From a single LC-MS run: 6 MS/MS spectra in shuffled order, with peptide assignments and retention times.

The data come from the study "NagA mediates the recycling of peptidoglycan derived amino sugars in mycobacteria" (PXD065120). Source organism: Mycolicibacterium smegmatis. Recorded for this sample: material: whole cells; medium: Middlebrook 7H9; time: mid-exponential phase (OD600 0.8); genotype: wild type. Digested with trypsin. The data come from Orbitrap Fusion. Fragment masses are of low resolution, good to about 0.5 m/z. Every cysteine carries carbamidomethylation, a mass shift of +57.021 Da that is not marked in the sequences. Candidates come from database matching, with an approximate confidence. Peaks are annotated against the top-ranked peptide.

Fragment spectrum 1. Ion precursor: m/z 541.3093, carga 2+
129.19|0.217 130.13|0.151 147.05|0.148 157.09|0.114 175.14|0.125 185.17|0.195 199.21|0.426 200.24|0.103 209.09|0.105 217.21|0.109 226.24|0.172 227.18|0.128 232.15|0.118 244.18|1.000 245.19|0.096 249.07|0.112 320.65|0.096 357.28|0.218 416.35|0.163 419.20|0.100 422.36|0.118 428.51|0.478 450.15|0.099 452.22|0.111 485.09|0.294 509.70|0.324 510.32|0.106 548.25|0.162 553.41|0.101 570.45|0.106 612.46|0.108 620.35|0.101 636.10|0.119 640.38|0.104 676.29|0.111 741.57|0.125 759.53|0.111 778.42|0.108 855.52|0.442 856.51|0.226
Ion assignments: y1-H2O 157.09, y1 175.14, a2 199.21, b2 227.18, y2 232.15, y4 416.35, y9++ 428.51, y10++ 485.09, y5 553.41, y6 640.38, y7 741.57, y9 855.52, y9 M+1 856.51
Likeliest peptide: LLGGTSHALGR
Est. probability: 0.99
RT (min): 27.1

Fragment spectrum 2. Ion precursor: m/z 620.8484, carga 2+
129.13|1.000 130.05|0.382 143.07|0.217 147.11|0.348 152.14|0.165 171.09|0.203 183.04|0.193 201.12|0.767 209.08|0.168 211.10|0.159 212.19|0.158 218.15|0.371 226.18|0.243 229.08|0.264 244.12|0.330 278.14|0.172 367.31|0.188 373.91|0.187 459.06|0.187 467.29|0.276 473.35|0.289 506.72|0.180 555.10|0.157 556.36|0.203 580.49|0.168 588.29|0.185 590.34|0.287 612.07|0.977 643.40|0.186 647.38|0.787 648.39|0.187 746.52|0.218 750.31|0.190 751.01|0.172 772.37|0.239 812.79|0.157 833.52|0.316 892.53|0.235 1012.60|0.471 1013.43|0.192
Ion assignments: y1-H2O 129.13, y1 147.11, y2-NH3 201.12, b2-H2O 209.08, y2 218.15, y5 473.35, y11++ 556.36, parent-H2O++ 612.07, y7 643.40, b7-H2O 750.31, y8 772.37, b9-H2O 892.53
Likeliest peptide: EPNKEAVAALAK
Est. probability: 0.99
RT (min): 26.9

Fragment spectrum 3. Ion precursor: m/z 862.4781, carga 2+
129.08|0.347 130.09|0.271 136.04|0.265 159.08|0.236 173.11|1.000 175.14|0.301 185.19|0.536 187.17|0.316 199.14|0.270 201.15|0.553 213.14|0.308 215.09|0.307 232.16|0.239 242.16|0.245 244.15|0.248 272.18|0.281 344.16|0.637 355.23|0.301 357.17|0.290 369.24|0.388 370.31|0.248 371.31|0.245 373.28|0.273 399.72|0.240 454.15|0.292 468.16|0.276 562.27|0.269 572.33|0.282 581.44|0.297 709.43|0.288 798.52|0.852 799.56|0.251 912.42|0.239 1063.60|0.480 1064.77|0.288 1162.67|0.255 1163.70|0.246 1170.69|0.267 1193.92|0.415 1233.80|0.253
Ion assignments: y1 175.14, a2 187.17, b2 215.09, y2 232.16, b3 344.16, y3 369.24, y4 468.16, b5 562.27, y5 581.44, y6 709.43, y9 1063.60, y9 M+1 1064.77, y10 1162.67, y11 1233.80
Likeliest peptide: DVEFAVQLLQLVHGR
Est. probability: 0.99
RT (min): 105.6

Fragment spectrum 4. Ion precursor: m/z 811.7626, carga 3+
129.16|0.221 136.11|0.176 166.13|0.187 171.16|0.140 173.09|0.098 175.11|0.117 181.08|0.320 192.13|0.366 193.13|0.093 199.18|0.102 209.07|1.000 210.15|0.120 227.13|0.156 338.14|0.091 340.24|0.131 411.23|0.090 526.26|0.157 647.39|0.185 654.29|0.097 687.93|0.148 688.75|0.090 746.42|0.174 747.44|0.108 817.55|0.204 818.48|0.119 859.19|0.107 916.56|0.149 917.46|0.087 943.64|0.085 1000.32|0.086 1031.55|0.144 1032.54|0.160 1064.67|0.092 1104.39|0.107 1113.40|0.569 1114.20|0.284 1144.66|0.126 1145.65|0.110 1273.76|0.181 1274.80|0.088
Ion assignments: y1 175.11, a2 181.08, b2-NH3 192.13, b2 209.07, y6 647.39, y7 746.42, y7 M+1 747.44, y8 817.55, y8 M+1 818.48, y9 916.56, y9 M+1 917.46, y18++ 943.64, y19++ 1000.32, y10 1031.55, b10 1032.54, y20++ 1064.67, y21++ 1113.40, y11 1144.66, y11 M+1 1145.65, y12 1273.76, y12 M+1 1274.80
Likeliest peptide: AHPELADQVAKELDVAVTAQTAR
Est. probability: 0.99
RT (min): 77.5

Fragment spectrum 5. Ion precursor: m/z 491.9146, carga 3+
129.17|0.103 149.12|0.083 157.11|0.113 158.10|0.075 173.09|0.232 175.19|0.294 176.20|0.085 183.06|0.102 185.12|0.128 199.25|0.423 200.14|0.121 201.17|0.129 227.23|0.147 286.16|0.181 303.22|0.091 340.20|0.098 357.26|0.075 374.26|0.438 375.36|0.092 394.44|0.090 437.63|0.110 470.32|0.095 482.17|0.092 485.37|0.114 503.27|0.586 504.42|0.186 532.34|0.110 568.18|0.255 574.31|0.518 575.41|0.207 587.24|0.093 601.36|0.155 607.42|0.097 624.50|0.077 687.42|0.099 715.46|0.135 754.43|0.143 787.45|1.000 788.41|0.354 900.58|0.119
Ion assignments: y1-H2O 157.11, a2 173.09, y1 175.19, b2 201.17, y2-NH3 286.16, y2 303.22, b3-NH3 340.20, y3 374.26, y3 M+1 375.36, b7++ 394.44, y8++ 437.63, y4 503.27, y4 M+1 504.42, y5 574.31, y5 M+1 575.41, b5 601.36, y6 687.42, b7 787.45, b7 M+1 788.41, b8 900.58
Likeliest peptide: TVRDEADLAEAQR
Est. probability: 0.99
RT (min): 26.3

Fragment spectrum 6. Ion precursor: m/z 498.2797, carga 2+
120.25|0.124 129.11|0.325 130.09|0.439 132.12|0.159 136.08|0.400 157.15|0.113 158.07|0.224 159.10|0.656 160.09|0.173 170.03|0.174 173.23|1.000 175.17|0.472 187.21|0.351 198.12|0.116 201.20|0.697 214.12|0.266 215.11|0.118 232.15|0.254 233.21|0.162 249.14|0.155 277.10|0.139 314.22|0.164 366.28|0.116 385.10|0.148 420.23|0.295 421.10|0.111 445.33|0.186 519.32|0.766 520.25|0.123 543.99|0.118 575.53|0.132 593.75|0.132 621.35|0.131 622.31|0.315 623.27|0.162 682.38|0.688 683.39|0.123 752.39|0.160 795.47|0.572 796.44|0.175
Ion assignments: immonium Y 136.08, y1-H2O 157.15, a2 173.23, y1 175.17, b2 201.20, b3 314.22, y4 420.23, y4 M+1 421.10, y5 519.32, y5 M+1 520.25, y6 682.38, y6 M+1 683.39, y7 795.47, y7 M+1 796.44
Likeliest peptide: SLLYVASSR
Est. probability: 0.99
RT (min): 42.4